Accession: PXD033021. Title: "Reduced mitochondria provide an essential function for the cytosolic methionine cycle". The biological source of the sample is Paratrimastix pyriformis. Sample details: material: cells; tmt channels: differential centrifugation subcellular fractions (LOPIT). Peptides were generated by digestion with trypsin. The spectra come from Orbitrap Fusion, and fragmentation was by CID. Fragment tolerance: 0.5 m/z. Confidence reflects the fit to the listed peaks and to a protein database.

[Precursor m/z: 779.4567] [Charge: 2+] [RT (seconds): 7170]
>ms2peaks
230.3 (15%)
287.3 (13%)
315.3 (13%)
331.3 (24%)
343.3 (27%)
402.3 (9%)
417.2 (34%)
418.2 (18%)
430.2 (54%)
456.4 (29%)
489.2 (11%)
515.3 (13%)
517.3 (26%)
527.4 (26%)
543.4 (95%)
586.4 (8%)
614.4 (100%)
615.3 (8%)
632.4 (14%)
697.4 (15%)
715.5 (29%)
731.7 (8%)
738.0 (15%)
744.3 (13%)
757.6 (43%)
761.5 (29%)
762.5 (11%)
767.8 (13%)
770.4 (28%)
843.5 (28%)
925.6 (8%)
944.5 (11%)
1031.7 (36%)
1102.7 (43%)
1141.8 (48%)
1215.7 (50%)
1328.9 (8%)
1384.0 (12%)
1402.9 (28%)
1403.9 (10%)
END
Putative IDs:
- (tmt)-LLASTPLTDIER, probability 99%
Molecular formula: C66[13C]4H121N16[15N]O22
Theoretical neutral mass: 1556.8977 Da
Matched intensity: 57%
Backbone bonds with an ion: 8 of 11
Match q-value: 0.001
Protein: E3 ubiquitin-protein ligase HERC2 (PAPYR_6903, A0ABQ8UH86)
Taxon: Paratrimastix pyriformis
Peptide ends: one end was not made by the enzyme
Labelled peaks: b4 (614.4), y11 (1215.7), b9 (1141.8), y10 (1102.7), y9 (1031.7), y3 (417.2), b5 (715.5), b2 (456.4), precursor-H2O²⁺ (770.4), y7 (843.5), b1 (343.3), b3 (527.4), b5-H2O (697.4), y4-NH3 (515.3), y2-NH3 (287.3), a1 (315.3), b11 (1384.0), y8 (944.5), b4 13C (615.3), a4 (586.4), b7 (925.6)